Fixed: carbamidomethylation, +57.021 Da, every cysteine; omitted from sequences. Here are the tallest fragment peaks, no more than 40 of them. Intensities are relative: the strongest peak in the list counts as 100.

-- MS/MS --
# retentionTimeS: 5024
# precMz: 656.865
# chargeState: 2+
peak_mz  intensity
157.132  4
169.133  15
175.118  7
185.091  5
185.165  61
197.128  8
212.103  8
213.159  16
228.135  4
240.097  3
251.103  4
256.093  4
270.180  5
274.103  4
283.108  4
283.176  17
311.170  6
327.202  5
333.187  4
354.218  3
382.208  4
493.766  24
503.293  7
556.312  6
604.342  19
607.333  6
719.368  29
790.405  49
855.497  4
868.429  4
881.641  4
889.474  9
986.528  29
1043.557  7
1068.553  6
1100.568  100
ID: VIGGPVADTGLTGR
Certainty: 99%
Modifications: none; Theoretical neutral mass: 1311.7147 Da; Explained intensity: 85%; Bonds covered: 11 of 13; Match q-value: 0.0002; Protein match: S-adenosylmethionine synthase (metK, O67222); Protein positions: 226-239; Precursor neutral mass: 1311.715 Da; Specificity: one end was not made by the enzyme; Order taken from the database: G10-L11, T12-G13
Interpreted peaks: 1100.57 -> y12; 185.17 -> a2; 790.41 -> y8; 986.53 -> y10; 719.37 -> y7; 493.77 -> y10++; 604.34 -> y6; 213.16 -> b2; 169.13 -> internal PV-CO; 889.47 -> y9; 212.10 -> internal GGP; 197.13 -> internal PV; 503.29 -> y5; 175.12 -> y1; 311.17 -> internal GGPV; 607.33 -> y13++; 270.18 -> b3; 327.20 -> b4; 333.19 -> y3; 228.14 -> internal IGG; 274.10 -> internal DTG; 256.09 -> internal DTG-H2O

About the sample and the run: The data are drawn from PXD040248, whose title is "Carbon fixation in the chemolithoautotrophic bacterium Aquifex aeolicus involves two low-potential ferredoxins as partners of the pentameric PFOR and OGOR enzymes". The sample was obtained from Aquifex aeolicus. The sample: strain: VF5; material: cells; medium: SME mineral medium with thiosulfate under H2/CO2; time: late exponential phase; extract: total protein extract (5% SDS), S-Trap digestion. Digestion protease: trypsin. Run on Q Exactive, fragmented with HCD.